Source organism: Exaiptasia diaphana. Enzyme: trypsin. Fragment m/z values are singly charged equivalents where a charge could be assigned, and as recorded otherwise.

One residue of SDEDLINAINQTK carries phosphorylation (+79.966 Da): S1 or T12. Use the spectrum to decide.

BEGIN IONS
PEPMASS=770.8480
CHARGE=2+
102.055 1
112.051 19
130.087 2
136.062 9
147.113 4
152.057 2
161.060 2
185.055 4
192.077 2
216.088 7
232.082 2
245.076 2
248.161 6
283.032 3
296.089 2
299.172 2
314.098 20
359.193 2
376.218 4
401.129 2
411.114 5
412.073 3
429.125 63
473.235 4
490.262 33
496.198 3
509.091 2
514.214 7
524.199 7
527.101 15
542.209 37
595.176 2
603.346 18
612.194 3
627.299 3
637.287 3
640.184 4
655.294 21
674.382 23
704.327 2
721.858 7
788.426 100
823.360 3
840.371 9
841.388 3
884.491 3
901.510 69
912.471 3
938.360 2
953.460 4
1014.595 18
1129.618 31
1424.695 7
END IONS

On the basis of y4 at 490.262, y7 at 788.426 and y8 at 901.510, the site that fits is S1, not T12. The site is S1, and the peptide is written S(ph)DEDLINAINQTK.

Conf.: 99%
Fragment matches: 102.055 is immonium E, 130.087 is y1-NH3, 147.113 is y1, 185.055 is b2-H3PO4, 245.076 is internal DE, 248.161 is y2, 283.032 is b2, 299.172 is internal INA, 314.098 is b3-H3PO4, 359.193 is y3-NH3, 376.218 is y3, 412.073 is b3, 429.125 is b4-H3PO4, 473.235 is y4-NH3, 490.262 is y4, 509.091 is b4-H2O, 527.101 is b4, 542.209 is b5-H3PO4, 603.346 is y5, 612.194 is a5, 640.184 is b5, 655.294 is b6-H3PO4, 674.382 is y6, 721.858 is p-H3PO4²⁺, 788.426 is y7, 840.371 is b8-H3PO4, 841.388 is b8-H3PO4 iso1, 884.491 is y8-NH3, 901.510 is y8, 953.460 is b9-H3PO4, 1014.595 is y9, 1129.618 is y10